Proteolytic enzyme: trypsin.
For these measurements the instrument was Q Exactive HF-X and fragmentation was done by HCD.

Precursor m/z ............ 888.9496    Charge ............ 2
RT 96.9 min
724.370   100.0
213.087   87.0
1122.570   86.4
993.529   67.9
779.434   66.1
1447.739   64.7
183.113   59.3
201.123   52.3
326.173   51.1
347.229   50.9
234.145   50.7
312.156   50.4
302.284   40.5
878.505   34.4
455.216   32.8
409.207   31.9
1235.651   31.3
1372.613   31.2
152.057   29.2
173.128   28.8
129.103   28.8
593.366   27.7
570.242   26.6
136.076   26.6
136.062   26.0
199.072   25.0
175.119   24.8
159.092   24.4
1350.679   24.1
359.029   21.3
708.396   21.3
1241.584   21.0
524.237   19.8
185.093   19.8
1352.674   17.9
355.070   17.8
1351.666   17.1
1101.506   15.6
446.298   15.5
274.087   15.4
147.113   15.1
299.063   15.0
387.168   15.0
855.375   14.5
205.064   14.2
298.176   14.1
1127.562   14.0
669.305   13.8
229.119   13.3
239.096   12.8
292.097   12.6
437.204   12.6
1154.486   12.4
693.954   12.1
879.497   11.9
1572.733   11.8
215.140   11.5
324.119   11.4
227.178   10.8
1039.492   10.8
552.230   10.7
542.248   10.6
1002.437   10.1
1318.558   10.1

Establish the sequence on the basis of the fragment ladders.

The precursor appears at m/z 888.9496 with charge 2+; its neutral mass is 1775.885 Da.

y-ion ladder, read starting at the C-terminus, from H2O plus a proton (19.018):
y1 147.113: +128.095 = K
y2 234.145: +87.032 = S
y3 347.229: +113.084 = L/I
y4 446.298: +99.069 = V
y5 593.366: +147.068 = F
y6 708.396: +115.030 = a mass that would fit D
y7 779.434: +71.038 = A
y8 878.505: +99.071 = V
y9 993.529: +115.024 = D
y10 1122.570: +129.041 = E
y11 1235.651: +113.081 = L/I
y12 1350.679: +115.028 = D
y13 1447.739: +97.060 = P
What remains between the final y ion and the whole peptide (MH+)? 329.15 = a gap of unknown composition

b ions: N-terminus first, starting mass one proton (1.007):
b2 201.123: +200.116 = a mass that would fit L/I + S, or T + V
b? 542.248: +341.125 = a gap of unknown composition

From b 201.123, y 1447.739 and the neutral mass: 129.04 = E

Result: [gap 200.116]EPDLEDVA[gap 115.030]FVLSK, incomplete where a mass is shown. L is written for L/I.

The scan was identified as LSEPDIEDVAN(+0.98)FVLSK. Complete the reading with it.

200.116 = LS (calculated 200.116)
115.030 = N(+0.98) (calculated 115.027)
Calculated mass 1775.883 Da; observed 1775.885 Da.

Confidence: 99%
What each peak is: 147.113 -> y1 +K, 234.145 -> y2 +S, 347.229 -> y3 +L, 446.298 -> y4 +V, 593.366 -> y5 +F, 708.396 -> y6 +N(+0.98), 779.434 -> y7 +A, 878.505 -> y8 +V, 993.529 -> y9 +D, 1122.570 -> y10 +E, 1235.651 -> y11 +I, 1350.679 -> y12 +D, 1447.739 -> y13 +P, 724.370 -> y13 2+, 201.123 -> b2 +LS, 542.248 -> b5 +EPD, 129.103 -> y1-H2O, 183.113 -> b2-H2O, 312.156 -> b3-H2O, 409.207 -> b4-H2O, 524.237 -> b5-H2O, 173.128 -> a2, 185.093 -> int PD-CO, 213.087 -> int PD, 229.119 -> int DI, 326.173 -> int PDI, 455.216 -> int EPDI, 570.242 -> int PDIED